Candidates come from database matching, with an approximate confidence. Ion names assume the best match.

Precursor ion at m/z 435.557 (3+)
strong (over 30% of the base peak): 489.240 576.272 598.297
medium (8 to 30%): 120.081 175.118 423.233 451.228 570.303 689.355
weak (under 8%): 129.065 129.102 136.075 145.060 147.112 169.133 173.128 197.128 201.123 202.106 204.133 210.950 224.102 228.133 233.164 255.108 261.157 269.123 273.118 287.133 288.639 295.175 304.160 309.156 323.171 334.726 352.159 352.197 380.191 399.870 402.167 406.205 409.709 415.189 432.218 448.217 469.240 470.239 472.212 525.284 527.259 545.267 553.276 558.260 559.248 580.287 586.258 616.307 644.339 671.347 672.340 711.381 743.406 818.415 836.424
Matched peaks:
175.12	y1
304.16	y2
432.22	y3
489.24	y4
576.27	y5
288.64	y5^2
689.36	y6
836.42	y7
129.07	b2
273.12	b4
469.24	b6
616.31	b7
287.13	y2-NH3
415.19	y3-NH3
472.21	y4-NH3
558.26	y5-H2O
559.25	y5-NH3
671.35	y6-H2O
818.42	y7-H2O
409.71	y7-H2O^2
580.29	y11-NH3^2
255.11	b4-H2O
352.16	b5-H2O
451.23	b6-H2O
598.30	b7-H2O
711.38	b8-H2O
145.06	int(GS)
169.13	int(PV-CO)
173.13	int(LS-CO)
197.13	int(PV)
201.12	int(LS)
233.16	int(FL-CO)
261.16	int(FL)
120.08	Imm-F
Best match: AGSGPVFLSGQER
ID confidence: almost certain
Also possible: none
Modifications: none; Elemental formula: C56H89N17O19; Bond coverage: 9 of 12; Species: Homo sapiens; Observed mass: 1303.649 Da; Residues whose order the peaks leave open: A1-G2, S3-G4, P5-V6

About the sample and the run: The origin of the sample is Homo sapiens. Proteins were subjected to digestion with trypsin. Fragmentation: HCD.